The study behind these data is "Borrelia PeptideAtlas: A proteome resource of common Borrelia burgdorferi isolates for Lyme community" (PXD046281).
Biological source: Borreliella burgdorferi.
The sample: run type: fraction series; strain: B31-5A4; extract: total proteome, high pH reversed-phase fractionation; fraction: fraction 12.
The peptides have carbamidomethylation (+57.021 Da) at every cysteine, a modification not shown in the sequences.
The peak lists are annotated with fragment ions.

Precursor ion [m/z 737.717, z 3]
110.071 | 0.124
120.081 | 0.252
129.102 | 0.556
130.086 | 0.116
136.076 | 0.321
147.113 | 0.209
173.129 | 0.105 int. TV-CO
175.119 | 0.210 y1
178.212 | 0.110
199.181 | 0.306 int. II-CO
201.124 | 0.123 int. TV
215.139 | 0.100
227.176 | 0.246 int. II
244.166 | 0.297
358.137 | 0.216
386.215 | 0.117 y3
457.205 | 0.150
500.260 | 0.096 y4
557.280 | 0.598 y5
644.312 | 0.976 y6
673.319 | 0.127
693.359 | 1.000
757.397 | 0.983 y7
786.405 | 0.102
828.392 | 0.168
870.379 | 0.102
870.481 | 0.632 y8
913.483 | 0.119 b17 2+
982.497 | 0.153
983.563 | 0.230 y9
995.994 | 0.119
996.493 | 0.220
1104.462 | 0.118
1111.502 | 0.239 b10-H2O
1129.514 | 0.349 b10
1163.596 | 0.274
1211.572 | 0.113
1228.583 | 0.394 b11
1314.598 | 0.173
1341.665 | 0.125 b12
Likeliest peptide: (+42.01)-EQ(+0.98)GVVNDKDTVIIISGNPNR
Certainty: 85%
Competing matches: (+42.01)-EQGVVN(+0.98)DKDTVIIISGNPNR - 15%
Localization is not certain.
Modified residues: acetylation on the N-terminus and deamidation on Q2
Monoisotopic mass: 2210.1179 Da
Precursor neutral mass: 2210.129 Da
Residues the ladder does not order: E1-T10, P18-N19